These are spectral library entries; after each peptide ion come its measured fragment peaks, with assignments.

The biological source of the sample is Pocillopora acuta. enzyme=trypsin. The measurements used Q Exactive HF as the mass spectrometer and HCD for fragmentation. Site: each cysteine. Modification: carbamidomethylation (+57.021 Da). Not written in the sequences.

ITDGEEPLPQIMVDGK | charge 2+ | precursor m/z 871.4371
120.081|178
129.102|310 <y1-H2O>
136.076|167
147.113|118 <y1>
175.119|175
183.149|84 <PL-CO internal>
187.071|130 <GE internal>
187.144|221 <a2>
197.128|86 <b2-H2O>
201.123|80
204.134|163 <y2>
211.144|88 <PL internal>
213.123|90
215.139|210 <b2>
226.118|150 <PQ internal>
228.134|229
244.093|127
259.092|82 <EE internal>
267.108|114
274.102|89 <TDG internal>
288.203|81
302.098|185 <DGE internal>
312.155|78 <b3-H2O>
316.114|142 <GEE internal>
319.161|218 <y3>
339.204|170 <LPQ internal>
343.161|356
385.131|85
403.145|181 <TDGE internal>
418.230|143 <y4>
431.140|114 <DGEE internal>
436.257|74 <PLPQ internal>
444.238|90 <y8 2+>
470.243|131 <PQIM internal>
514.176|101
516.229|104 <b5>
532.187|166
549.264|281
569.318|101
645.269|110 <b6>
662.355|169 <y6>
680.386|93
684.340|155 <PQIMVD internal>
708.371|97
742.326|76 <b7>
779.451|95
786.421|103
837.409|169
887.466|1000 <y8>
894.474|80
952.437|186
1000.545|95 <y9>
1097.603|959 <y10>
1099.510|203
1126.566|81
1200.552|215
1208.633|108 <y11-H2O>
1226.648|147 <y11>
1233.669|76
1287.583|340
1400.680|103
1412.719|75 <y13>
1515.698|260
1527.735|88 <y14>
Confidence: firm, 99%